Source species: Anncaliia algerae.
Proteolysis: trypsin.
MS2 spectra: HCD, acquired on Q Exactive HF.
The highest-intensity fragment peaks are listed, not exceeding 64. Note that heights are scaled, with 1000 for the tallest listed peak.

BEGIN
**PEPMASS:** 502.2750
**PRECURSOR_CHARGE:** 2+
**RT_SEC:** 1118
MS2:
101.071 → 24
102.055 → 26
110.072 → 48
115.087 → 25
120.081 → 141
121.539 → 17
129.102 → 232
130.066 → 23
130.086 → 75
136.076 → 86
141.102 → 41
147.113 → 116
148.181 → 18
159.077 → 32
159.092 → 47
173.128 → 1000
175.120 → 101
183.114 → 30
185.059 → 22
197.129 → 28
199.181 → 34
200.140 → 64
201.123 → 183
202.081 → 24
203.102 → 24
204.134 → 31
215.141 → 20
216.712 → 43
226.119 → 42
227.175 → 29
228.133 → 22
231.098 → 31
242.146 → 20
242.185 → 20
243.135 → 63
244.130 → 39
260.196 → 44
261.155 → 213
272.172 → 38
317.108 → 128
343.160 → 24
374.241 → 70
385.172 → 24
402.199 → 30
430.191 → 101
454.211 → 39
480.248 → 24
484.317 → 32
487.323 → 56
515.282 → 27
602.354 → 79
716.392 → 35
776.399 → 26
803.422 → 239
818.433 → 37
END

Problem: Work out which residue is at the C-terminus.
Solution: The residue is lysine (K).

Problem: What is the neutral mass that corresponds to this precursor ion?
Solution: With 1.00728 as the proton mass, (m/z − 1.00728) × 2 = 1002.535 Da.

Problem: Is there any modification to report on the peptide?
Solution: No.

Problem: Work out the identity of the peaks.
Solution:
ion	m/z
y1	147.113
y2	261.155
y3	374.241
y4	487.323
y5	602.354
y6	716.392
y7	803.422
b2	201.123
b4	402.199
y1-H2O	129.102
y1-NH3	130.086
y2-NH3	244.130
b2-H2O	183.114
b4-NH3	385.172
a2	173.128
internal-LI-CO	199.181
internal-IN-CO	200.140
internal-SN	202.081
internal-LI	227.175
internal-IN	228.133
internal-SND	317.108
internal-NDL	343.160
internal-LSND	430.191

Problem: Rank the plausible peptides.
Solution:
- SLSNDLINK - 99%

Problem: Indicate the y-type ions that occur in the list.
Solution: y1, y2, y3, y4, y5, y6 and y7.

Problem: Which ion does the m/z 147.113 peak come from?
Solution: The peak at m/z 147.113 is assigned to y1, which represents the last residue (K), charge 1+.

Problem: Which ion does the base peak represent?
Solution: Peak at m/z 173.128, assigned a2: the first 2 residues (SL), charge 1+, minus CO.